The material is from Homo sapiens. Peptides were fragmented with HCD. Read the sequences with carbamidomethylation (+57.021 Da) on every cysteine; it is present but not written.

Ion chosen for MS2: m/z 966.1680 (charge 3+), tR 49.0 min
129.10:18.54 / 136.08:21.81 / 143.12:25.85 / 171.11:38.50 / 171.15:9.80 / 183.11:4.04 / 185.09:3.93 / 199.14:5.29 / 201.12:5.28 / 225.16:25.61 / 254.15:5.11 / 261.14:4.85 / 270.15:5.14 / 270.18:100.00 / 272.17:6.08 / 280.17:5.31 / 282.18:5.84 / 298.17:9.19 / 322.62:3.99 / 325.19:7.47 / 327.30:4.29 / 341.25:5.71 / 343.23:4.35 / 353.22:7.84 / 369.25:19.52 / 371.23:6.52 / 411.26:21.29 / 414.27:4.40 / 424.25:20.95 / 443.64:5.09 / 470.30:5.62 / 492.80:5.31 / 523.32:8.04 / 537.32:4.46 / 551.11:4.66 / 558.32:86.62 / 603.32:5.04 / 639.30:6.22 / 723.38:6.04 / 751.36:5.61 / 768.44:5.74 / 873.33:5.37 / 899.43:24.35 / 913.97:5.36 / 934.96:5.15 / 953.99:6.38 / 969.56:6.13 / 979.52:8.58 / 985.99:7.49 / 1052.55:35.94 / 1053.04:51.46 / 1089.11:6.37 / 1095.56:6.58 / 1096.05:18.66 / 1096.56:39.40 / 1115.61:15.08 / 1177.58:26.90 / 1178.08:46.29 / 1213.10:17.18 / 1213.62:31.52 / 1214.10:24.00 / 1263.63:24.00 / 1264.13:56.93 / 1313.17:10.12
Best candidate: GITVTAYSPLGSPDRPWAKPEDPSLLE, 90%
Monoisotopic mass: 2895.4654 Da
Precursor mass error: +5.8 ppm
Share of listed intensity explained: 58%
Measured neutral mass: 2895.482 Da
Residues the ladder does not order: G1-I2, P9-K19, P20-D22, P23-L25, L26-E27
Ion assignments: 261.14 y2 +LE | 558.32 y5 +PSL | 899.43 y8 +PED | 1052.55 y19^2 | 1096.05 y20^2 +S | 1177.58 y21^2 +Y | 1213.10 y22^2 +A | 1263.63 y23^2 +T | 1313.17 y24^2 +V | 171.11 b2 +GI | 371.23 b4 +TV | 254.15 b3-18 | 353.22 b4-18 | 143.12 a2 | 343.23 a4 | 280.17 int. SPL-18 | 298.17 int. SPL | 411.26 int. PSLL | 639.30 int. PEDPSL | 136.08 immonium Y | 1053.04 y19^2 iso1 | 1096.56 y20^2 iso1 | 1178.08 y21^2 iso1 | 1264.13 y23^2 iso1